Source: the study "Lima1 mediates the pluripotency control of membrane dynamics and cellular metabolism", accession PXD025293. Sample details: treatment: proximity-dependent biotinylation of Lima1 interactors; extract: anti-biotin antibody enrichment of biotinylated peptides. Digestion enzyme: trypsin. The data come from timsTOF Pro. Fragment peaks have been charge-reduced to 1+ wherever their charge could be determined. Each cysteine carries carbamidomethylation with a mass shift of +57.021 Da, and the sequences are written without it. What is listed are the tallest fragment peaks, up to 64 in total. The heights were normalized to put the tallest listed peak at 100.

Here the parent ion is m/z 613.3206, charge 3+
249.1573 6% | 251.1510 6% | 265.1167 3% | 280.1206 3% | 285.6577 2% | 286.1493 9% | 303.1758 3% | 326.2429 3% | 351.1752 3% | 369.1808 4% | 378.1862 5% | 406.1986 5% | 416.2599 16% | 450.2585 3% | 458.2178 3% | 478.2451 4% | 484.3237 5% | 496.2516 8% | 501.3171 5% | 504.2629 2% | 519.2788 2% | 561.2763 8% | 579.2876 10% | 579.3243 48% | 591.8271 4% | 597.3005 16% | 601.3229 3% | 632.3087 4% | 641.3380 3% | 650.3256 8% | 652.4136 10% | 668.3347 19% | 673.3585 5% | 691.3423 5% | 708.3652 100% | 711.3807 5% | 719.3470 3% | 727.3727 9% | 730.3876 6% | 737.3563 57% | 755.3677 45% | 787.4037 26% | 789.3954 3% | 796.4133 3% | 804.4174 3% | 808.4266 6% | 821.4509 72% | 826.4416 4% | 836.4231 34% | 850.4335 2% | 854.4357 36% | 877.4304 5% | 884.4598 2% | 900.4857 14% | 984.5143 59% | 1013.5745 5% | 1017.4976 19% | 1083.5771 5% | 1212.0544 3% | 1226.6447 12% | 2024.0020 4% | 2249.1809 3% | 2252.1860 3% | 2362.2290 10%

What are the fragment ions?
303.1758 y2 +QR
416.2599 y3 +I
579.3243 y4 +Y
708.3652 y5 +E
821.4509 y6 +L
984.5143 y7 +Y
1083.5771 y8 +V
251.1510 b2 +HL
496.2516 b5 +TGS
597.3005 b6 +T
668.3347 b7 +A
755.3677 b8 +S
378.1862 b8^2+
854.4357 b9 +V
1017.4976 b10 +Y
286.1493 y2-17
691.3423 y5-17
804.4174 y6-17
478.2451 b5-18
579.2876 b6-18
650.3256 b7-18
737.3563 b8-18
369.1808 b8-18^2+
836.4231 b9-18
727.3727 a8
826.4416 a9
406.1986 int(YLE)
519.2788 int(LEYI)

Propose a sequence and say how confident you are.
HLTGSTASVYLEYIQR [0.99]

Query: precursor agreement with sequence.
Calculation gives m/z 613.3196, hence an error of +1.6 ppm.